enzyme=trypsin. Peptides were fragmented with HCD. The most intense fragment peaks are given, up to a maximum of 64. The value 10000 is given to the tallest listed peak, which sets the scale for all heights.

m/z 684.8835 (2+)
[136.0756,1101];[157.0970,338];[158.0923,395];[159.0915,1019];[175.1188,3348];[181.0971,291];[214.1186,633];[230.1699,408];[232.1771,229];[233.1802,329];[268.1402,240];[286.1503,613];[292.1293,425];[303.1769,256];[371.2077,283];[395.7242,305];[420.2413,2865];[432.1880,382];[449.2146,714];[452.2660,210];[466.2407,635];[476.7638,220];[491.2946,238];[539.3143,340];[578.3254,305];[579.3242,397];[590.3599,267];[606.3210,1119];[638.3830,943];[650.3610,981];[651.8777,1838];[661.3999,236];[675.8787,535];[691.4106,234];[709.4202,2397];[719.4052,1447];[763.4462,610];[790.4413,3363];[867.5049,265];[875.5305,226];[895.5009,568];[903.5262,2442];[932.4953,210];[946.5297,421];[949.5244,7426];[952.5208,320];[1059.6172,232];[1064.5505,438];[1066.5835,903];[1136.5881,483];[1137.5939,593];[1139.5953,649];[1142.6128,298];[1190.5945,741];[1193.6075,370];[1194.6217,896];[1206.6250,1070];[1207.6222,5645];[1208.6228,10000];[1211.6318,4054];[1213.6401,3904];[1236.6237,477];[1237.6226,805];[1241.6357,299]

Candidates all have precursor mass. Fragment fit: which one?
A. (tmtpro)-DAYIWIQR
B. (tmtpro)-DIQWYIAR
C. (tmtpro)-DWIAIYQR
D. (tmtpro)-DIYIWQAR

Candidate C, (tmtpro)-DWIAIYQR. The counts of b and y ions that match are 5 for A, 3 for B, 13 for C and 3 for D.

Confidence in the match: firm, 99%
Fragment matches:
  136.0756 immonium Y
  158.0923 y1-NH3
  159.0915 immonium W
  175.1188 y1
  286.1503 y2-NH3
  292.1293 internal YQ
  303.1769 y2
  371.2077 internal WIA
  420.2413 b1
  449.2146 y3-NH3
  466.2407 y3
  578.3254 a2
  579.3242 y4
  606.3210 b2
  650.3610 y5
  675.8787 p-H2O^2+
  691.4106 a3
  719.4052 b3
  763.4462 y6
  790.4413 b4
  875.5305 a5
  903.5262 b5
  932.4953 y7-NH3
  949.5244 y7
  1066.5835 b6